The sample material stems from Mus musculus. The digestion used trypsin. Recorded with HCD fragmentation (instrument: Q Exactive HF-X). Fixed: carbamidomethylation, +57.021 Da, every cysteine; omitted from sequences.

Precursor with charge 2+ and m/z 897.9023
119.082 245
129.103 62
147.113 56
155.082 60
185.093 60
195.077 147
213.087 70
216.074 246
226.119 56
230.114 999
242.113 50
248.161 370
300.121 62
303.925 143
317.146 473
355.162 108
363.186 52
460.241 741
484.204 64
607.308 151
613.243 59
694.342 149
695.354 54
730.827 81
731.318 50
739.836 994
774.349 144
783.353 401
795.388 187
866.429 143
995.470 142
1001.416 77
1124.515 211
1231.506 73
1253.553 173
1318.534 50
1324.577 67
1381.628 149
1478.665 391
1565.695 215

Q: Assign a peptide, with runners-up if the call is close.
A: TQSPGAEEEATSFPDTK (confident)

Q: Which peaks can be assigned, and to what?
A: 147.113 -> y1, 248.161 -> y2, 363.186 -> y3, 460.241 -> y4, 607.308 -> y5, 694.342 -> y6, 795.388 -> y7, 866.429 -> y8, 995.470 -> y9, 1124.515 -> y10, 1253.553 -> y11, 1478.665 -> y14, 739.836 -> y14^2+, 1565.695 -> y15, 783.353 -> y15^2+, 230.114 -> b2, 317.146 -> b3, 129.103 -> y1-H2O, 730.827 -> y14-H2O^2+, 731.318 -> y14-NH3^2+, 774.349 -> y15-H2O^2+, 213.087 -> b2-NH3, 300.121 -> b3-NH3, 1318.534 -> b13-NH3, 155.082 -> PG internal, 185.093 -> SP internal, 226.119 -> PGA internal, 242.113 -> SPG internal, 355.162 -> PGAE internal, 484.204 -> PGAEE internal, 613.243 -> PGAEEE internal

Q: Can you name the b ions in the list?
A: b2 and b3.

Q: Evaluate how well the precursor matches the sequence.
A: theoretical_mz=897.9051; error=-3.1 ppm.

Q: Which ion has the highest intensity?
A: The ion at m/z 230.114 is b2, corresponding to the first 2 residues (TQ), charge 1+.

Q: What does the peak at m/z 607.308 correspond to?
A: Identity of m/z 607.308: y5 - the last 5 residues (FPDTK), charge 1+.